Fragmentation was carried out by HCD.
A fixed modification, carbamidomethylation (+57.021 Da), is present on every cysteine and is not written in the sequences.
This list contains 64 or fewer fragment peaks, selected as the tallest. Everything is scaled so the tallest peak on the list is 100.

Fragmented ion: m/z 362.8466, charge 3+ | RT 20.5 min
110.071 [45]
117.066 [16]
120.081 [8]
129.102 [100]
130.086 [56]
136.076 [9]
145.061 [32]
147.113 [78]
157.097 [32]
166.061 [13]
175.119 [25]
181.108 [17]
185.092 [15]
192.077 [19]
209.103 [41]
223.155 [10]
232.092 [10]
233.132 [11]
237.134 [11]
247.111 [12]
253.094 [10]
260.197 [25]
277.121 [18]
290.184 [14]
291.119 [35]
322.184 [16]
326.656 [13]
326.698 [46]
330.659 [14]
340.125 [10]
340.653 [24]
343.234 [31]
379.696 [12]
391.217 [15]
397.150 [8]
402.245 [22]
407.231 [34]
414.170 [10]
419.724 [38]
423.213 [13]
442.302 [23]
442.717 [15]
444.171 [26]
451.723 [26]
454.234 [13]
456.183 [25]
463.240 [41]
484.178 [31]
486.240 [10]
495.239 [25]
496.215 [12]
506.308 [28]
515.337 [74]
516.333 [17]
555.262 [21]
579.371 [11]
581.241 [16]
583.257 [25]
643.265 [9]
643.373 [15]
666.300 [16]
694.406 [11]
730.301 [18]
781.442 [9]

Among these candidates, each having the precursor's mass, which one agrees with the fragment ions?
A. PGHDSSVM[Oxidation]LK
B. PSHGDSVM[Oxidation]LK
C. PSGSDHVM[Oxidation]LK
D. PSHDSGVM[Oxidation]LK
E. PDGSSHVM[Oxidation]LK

C fits best. b and y ions matched: 9 for A, 11 for B, 13 for C, 11 for D and 11 for E.

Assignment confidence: 99%
Fragment matches: 110.071 imm H, 129.102 y1-H2O, 130.086 y1-NH3, 147.113 y1, 157.097 a2, 185.092 b2, 232.092 internal-SGS, 260.197 y2, 290.184 y5-CH4SO²⁺, 291.119 b6²⁺, 322.184 y5²⁺, 340.125 internal-SDH, 340.653 b7²⁺, 343.234 y3-CH4SO, 379.696 y6²⁺, 391.217 y7-CH4SO²⁺, 407.231 y3, 414.170 b8²⁺, 419.724 y8-CH4SO²⁺, 423.213 y7²⁺, 442.302 y4-CH4SO, 442.717 y8-H2O²⁺, 444.171 b5, 451.723 y8²⁺, 463.240 y9-CH4SO²⁺, 495.239 y9²⁺